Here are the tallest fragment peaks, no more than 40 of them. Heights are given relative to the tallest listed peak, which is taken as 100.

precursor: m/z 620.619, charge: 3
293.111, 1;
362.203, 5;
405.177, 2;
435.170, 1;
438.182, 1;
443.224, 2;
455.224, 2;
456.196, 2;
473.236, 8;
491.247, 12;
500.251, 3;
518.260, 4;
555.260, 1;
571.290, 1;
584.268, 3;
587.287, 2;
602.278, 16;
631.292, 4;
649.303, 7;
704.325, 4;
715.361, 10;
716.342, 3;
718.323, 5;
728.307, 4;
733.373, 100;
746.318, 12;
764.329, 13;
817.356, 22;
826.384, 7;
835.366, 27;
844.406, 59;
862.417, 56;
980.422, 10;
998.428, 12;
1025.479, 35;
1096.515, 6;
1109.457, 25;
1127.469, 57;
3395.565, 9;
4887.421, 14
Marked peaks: 362.203 is y3; 491.247 is y4; 733.373 is y6; 862.417 is y7; 1025.479 is y8; 1096.515 is y9; 405.177 is b4; 518.260 is b5; 649.303 is b6; 764.329 is b7; 835.366 is b8; 998.428 is b9; 1127.469 is b10; 473.236 is y4-H2O; 602.278 is y5-H2O; 715.361 is y6-H2O; 716.342 is y6-NH3; 844.406 is y7-H2O; 500.251 is b5-H2O; 631.292 is b6-H2O; 746.318 is b7-H2O; 817.356 is b8-H2O; 980.422 is b9-H2O; 1109.457 is b10-H2O; 293.111 is internal YE
Top hit: FGEALMDAYELEESQK
Confidence in the match: 0.99
Next best: none close
Mods: none
Matched intensity: 90%
Bonds covered: 9 of 15
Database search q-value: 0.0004
Source protein: Spore coat protein, manganese catalase (cotD, Q181Y5)
Observed mass: 1858.835 Da
Order taken from the database: F1-A4, L11-E12, S14-K16

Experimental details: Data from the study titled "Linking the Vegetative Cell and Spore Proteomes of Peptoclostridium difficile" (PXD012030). The analysed material came from Clostridioides difficile 630. Sample conditions: strain: 630; method: 15N metabolic labelling; ZIC-HILIC fractionation; nanoLC FT-ICR MS/MS. The protein sample was treated with trypsin for digestion.